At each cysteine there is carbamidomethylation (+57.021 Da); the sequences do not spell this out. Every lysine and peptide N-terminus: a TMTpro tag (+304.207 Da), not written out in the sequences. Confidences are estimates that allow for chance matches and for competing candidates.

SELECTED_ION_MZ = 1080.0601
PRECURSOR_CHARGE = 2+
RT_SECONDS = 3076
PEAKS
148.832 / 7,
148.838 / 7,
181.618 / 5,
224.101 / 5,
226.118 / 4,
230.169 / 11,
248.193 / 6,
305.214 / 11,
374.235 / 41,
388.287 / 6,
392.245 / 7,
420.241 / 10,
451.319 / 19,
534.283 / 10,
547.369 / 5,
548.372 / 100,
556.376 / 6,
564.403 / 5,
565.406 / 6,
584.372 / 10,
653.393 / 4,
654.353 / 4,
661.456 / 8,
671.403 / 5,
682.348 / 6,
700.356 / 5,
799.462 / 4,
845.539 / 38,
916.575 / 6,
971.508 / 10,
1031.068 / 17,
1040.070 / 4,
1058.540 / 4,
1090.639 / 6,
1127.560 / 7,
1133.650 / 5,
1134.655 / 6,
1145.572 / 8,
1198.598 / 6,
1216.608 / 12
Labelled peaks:
ion	m/z
cleaved tag	305.214
y1	451.319
y2	548.372
b3-H3PO4	584.372
a3	654.353
y3	661.456
b4-H3PO4	671.403
b3	682.348
b5-H3PO4	799.462
y5	845.539
y6	916.575
b7-H3PO4	971.508
p-H3PO4^2	1031.068
b8-H3PO4	1058.540
y8	1090.639
b9-H3PO4	1145.572
b10-H3PO4	1216.608
Best match: S(ph)PLSQGDSSAPSLPK (0.90)
Calculated monoisotopic mass: 2158.1168 Da
Share of listed intensity explained: 60%
Bonds covered: 7 of 14
From protein: CREB-binding protein (CREBBP, Q92793)
Location: 121-135
Order taken from the database: S1-L3, S4-D7, P11-S12

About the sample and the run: The sample derives from Homo sapiens. Conditions of this sample: strain: RPE1; material: cells; tmt mix: wild type and Cdh1 mutant, barasertib and untreated. Cleaved with trypsin. Instrument and fragmentation method: Orbitrap Eclipse, HCD.